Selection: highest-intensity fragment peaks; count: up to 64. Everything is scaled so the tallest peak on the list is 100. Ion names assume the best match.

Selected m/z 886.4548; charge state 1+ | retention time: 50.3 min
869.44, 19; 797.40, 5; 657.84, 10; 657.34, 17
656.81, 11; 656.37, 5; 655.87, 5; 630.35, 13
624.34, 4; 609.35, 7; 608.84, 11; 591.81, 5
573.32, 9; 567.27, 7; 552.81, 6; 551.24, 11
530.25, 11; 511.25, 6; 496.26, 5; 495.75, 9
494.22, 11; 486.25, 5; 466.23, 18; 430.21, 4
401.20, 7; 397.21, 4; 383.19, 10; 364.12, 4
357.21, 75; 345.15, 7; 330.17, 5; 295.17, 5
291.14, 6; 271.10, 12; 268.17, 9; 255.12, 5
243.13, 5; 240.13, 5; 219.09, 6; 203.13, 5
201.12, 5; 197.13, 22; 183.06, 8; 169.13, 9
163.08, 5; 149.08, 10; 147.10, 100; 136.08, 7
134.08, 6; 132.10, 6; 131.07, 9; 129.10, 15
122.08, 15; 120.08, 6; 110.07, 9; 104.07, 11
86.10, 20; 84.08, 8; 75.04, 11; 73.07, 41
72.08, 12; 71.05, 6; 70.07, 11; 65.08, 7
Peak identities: 357.21 = y4, 486.25 = y5 +E, 330.17 = b3 +SEL, 401.20 = b4 +A, 530.25 = b5 +E, 797.40 = b8 +VPA, 240.13 = y3-H2O, 383.19 = b4-H2O, 268.17 = internal VPA, 397.21 = internal AEVP, 70.07 = immonium P, 72.08 = immonium V, 86.10 = immonium L/I
Best candidate: SELAEVPAA
Conf.: 0.90
Alternative assignments: none
Formula: C38H63N9O15; Calculated mass: 885.4444 Da; Mass error: +3.6 ppm; Explained intensity: 24%; Source protein: Homeobox protein HMX1 (HMX1, Q9NP08); Location: 180-188; Protein's organism: Homo sapiens; Precursor neutral mass: 885.448 Da; Order not fixed by the main ion series: S1-L3, V6-A8

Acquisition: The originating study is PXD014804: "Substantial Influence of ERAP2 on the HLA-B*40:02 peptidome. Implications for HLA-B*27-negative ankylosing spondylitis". Sample species: Homo sapiens. Conditions of this sample: strain: HMy2.C1R transfected with HLA-B*40:02; material: B lymphoblastoid cells; extract: HLA class I-bound peptides (W6/32 immunoaffinity, acid elution). Protease treatment was omitted before the peptides were measured. Spectra from Q Exactive, fragmentation method HCD.